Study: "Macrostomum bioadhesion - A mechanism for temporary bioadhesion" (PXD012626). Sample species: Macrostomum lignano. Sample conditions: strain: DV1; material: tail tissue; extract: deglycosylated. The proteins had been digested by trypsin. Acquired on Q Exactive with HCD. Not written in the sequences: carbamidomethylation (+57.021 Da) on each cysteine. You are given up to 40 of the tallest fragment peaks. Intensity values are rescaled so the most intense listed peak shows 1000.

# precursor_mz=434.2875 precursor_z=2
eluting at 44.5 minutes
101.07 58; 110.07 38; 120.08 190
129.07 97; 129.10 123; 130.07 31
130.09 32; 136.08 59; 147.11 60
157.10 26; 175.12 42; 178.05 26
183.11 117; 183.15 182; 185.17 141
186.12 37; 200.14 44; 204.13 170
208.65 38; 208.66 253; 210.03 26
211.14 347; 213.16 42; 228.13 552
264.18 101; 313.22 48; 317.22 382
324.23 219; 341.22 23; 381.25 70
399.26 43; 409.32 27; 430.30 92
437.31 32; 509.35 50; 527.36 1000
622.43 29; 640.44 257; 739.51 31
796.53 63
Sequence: AGVIPLLGK 99%
Precursor mass error: +1.7 ppm; Share of listed intensity explained: 81%; Bonds covered: 8 of 8; Neutral mass: 866.560 Da
Fragment ions:
101.07 58 [a2]; 110.07 38 [n/a]; 120.08 190 [n/a]
129.07 97 [b2]; 129.10 123 [y1-H2O]; 130.07 31 [n/a]
130.09 32 [y1-NH3]; 136.08 59 [n/a]; 147.11 60 [y1]
157.10 26 [int(GV)]; 175.12 42 [n/a]; 178.05 26 [n/a]
183.11 117 [n/a]; 183.15 182 [int(IP-CO)]; 185.17 141 [int(VI-CO)]
186.12 37 [y2-H2O]; 200.14 44 [a3]; 204.13 170 [y2]
208.65 38 [n/a]; 208.66 253 [n/a]; 210.03 26 [n/a]
211.14 347 [int(IP)]; 213.16 42 [int(VI)]; 228.13 552 [b3]
264.18 101 [y5++]; 313.22 48 [a4]; 317.22 382 [y3]
324.23 219 [int(IPL)]; 341.22 23 [b4]; 381.25 70 [int(PLLG)]
399.26 43 [n/a]; 409.32 27 [n/a]; 430.30 92 [y4]
437.31 32 [int(IPLL)]; 509.35 50 [n/a]; 527.36 1000 [y5]
622.43 29 [n/a]; 640.44 257 [y6]; 739.51 31 [y7]
796.53 63 [y8]